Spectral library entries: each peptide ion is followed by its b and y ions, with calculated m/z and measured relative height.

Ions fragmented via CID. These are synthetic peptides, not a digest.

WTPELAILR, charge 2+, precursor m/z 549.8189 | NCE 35
(175.119, 1) <y1>
(236.666, 1) <y4^2>
(288.134, 41) <b2>
(288.203, 41) <y2>
(293.208, 1) <y5^2>
(357.729, 1) <y6^2>
(385.187, 1) <b3>
(401.287, 6) <y3>
(406.255, 96) <y7^2>
(456.779, 2) <y8^2>
(472.324, 7) <y4>
(514.230, 1) <b4>
(585.408, 5) <y5>
(627.314, 2) <b5>
(698.351, 1) <b6>
(714.451, 2) <y6>
(811.435, 100) <b7>
(811.504, 100) <y7>
(912.551, 1) <y8>
(924.519, 1) <b8>

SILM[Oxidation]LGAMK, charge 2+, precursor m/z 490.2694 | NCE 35
(147.113, 2) <y1>
(201.123, 22) <b2>
(260.152, 1) <y5^2>
(278.153, 5) <y2>
(314.207, 5) <b3>
(349.190, 5) <y3>
(390.211, 67) <y7^2>
(406.212, 12) <y4>
(519.296, 11) <y5>
(574.327, 6) <b5>
(631.348, 4) <b6>
(666.331, 20) <y6>
(702.385, 7) <b7>
(779.415, 100) <y7>
(833.426, 7) <b8>
(892.499, 1) <y8>

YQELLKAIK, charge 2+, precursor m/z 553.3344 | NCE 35
(230.168, 1) <y4^2>
(260.197, 3) <y2>
(292.129, 34) <b2>
(331.234, 10) <y3>
(343.252, 1) <y6^2>
(388.221, 1) <b6^2>
(407.773, 1) <y7^2>
(421.172, 12) <b3>
(423.740, 1) <b7^2>
(459.329, 10) <y4>
(471.803, 15) <y8^2>
(480.282, 1) <b8^2>
(534.256, 7) <b4>
(572.413, 15) <y5>
(647.340, 8) <b5>
(685.497, 25) <y6>
(775.435, 3) <b6>
(814.540, 100) <y7>
(846.472, 9) <b7>
(942.598, 4) <y8>
(959.556, 26) <b8>

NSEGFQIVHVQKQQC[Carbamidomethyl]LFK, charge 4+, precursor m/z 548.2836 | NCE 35
(202.082, 21) <b2>
(204.136, 1) <y3^2>
(284.152, 2) <y4^2>
(294.181, 2) <y2>
(317.841, 1) <y7^3>
(331.125, 13) <b3>
(348.181, 1) <y5^2>
(360.527, 1) <y8^3>
(388.146, 1) <b4>
(407.265, 2) <y3>
(412.210, 3) <y6^2>
(439.236, 12) <y10^3>
(456.574, 2) <b12^3>
(472.259, 12) <y11^3>
(476.258, 4) <y7^2>
(499.260, 5) <b13^3>
(506.746, 4) <b9^2>
(509.954, 19) <y12^3>
(535.215, 52) <b5>
(541.946, 7) <b14^3>
(552.640, 4) <y13^3>
(556.280, 2) <b10^2>
(567.296, 3) <y4>
(589.821, 12) <y9^2>
(595.290, 1) <b15^3>
(601.663, 40) <y14^3>
(632.984, 2) <b16^3>
(658.351, 100) <y10^2>
(663.273, 3) <b6>
(682.007, 6) <b17^3>
(684.357, 5) <b12^2>
(692.695, 43) <y17^3>
(695.354, 3) <y5>
(707.885, 18) <y11^2>
(748.386, 3) <b13^2>
(764.427, 12) <y12^2>
(776.357, 1) <b7>
(812.416, 1) <b14^2>
(823.413, 2) <y6>
(828.456, 9) <y13^2>
(875.426, 1) <b8>
(892.431, 1) <b15^2>
(901.990, 1) <y14^2>
(930.501, 3) <y15^2>
(951.508, 1) <y7>
(1012.485, 1) <b9>
(1022.507, 1) <b17^2>
(1079.567, 1) <y8>
(1178.635, 1) <y9>
(1239.612, 1) <b11>

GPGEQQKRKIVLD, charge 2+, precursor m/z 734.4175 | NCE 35
(212.103, 1) <b3>
(247.129, 1) <y2>
(341.146, 2) <b4>
(346.197, 1) <y3>
(363.182, 1) <b7^2>
(372.242, 1) <y6^2>
(436.290, 1) <y7^2>
(441.233, 1) <b8^2>
(459.281, 1) <y4>
(469.204, 1) <b5>
(500.319, 1) <y8^2>
(505.281, 8) <b9^2>
(561.823, 22) <b10^2>
(564.348, 3) <y9^2>
(587.376, 3) <y5>
(597.263, 7) <b6>
(611.357, 58) <b11^2>
(628.870, 4) <y10^2>
(657.380, 8) <y11^2>
(667.899, 100) <b12^2>
(705.907, 3) <y12^2>
(725.358, 20) <b7>
(743.477, 4) <y6>
(871.572, 3) <y7>
(881.459, 5) <b8>
(999.631, 3) <y8>
(1009.554, 5) <b9>
(1122.638, 4) <b10>
(1127.690, 2) <y9>
(1221.706, 1) <b11>
(1256.732, 1) <y10>
(1313.754, 1) <y11>

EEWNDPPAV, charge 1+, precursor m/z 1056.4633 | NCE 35
(383.229, 100) <y4>
(498.256, 11) <y5>
(559.215, 1) <b4>
(612.299, 4) <y6>
(674.242, 4) <b5>
(771.294, 9) <b6>
(798.378, 15) <y7>
(868.347, 3) <b7>
(927.421, 1) <y8>
(939.384, 70) <b8>

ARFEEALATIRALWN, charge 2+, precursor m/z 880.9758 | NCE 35
(319.140, 3) <y2>
(375.214, 4) <b3>
(409.214, 1) <b7^2>
(432.224, 8) <y3>
(437.251, 3) <y7^2>
(472.769, 1) <y8^2>
(495.256, 1) <b9^2>
(504.257, 22) <b4>
(529.311, 3) <y9^2>
(564.830, 5) <y10^2>
(629.351, 3) <y11^2>
(629.849, 29) <b11^2>
(633.299, 42) <b5>
(659.362, 13) <y5>
(665.367, 18) <b12^2>
(704.336, 14) <b6>
(721.909, 30) <b13^2>
(767.407, 19) <y13^2>
(772.446, 10) <y6>
(814.949, 100) <b14^2>
(817.420, 19) <b7>
(845.457, 10) <y14^2>
(888.457, 15) <b8>
(944.531, 12) <y8>
(989.505, 8) <b9>
(1057.615, 12) <y9>
(1102.589, 10) <b10>
(1128.652, 36) <y10>
(1257.695, 21) <y11>
(1258.690, 16) <b11>
(1386.738, 6) <y12>
(1442.811, 2) <b13>
(1533.806, 11) <y13>
(1628.891, 1) <b14>

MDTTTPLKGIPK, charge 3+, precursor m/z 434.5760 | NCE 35
(147.113, 1) <y1>
(179.128, 1) <y3^2>
(244.166, 5) <y2>
(247.075, 18) <b2>
(271.687, 1) <y5^2>
(328.229, 1) <y6^2>
(348.122, 2) <b3>
(357.250, 7) <y3>
(376.755, 4) <y7^2>
(414.271, 4) <y4>
(427.279, 3) <y8^2>
(444.728, 1) <b8^2>
(449.170, 1) <b4>
(473.239, 7) <b9^2>
(477.803, 10) <y9^2>
(528.327, 81) <y10^2>
(542.366, 1) <y5>
(550.218, 1) <b5>
(578.308, 10) <b11^2>
(585.840, 100) <y11^2>
(647.271, 1) <b6>
(655.450, 1) <y6>
(752.503, 3) <y7>
(760.355, 1) <b7>
(853.551, 1) <y8>
(888.450, 1) <b8>
(945.471, 1) <b9>
(954.598, 1) <y9>
(1058.555, 1) <b10>

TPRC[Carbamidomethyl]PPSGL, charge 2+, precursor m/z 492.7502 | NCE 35
(189.123, 23) <y2>
(199.108, 3) <b2>
(258.123, 2) <b4^2>
(276.155, 2) <y3>
(306.650, 18) <b5^2>
(355.176, 42) <b6^2>
(355.209, 42) <b3>
(373.208, 21) <y4>
(393.700, 1) <y7^2>
(398.692, 37) <b7^2>
(427.203, 55) <b8^2>
(442.226, 49) <y8^2>
(470.261, 100) <y5>
(515.240, 57) <b4>
(612.292, 27) <b5>
(630.292, 21) <y6>
(709.345, 2) <b6>
(786.393, 12) <y7>
(796.377, 57) <b7>
(853.398, 22) <b8>
(883.445, 3) <y8>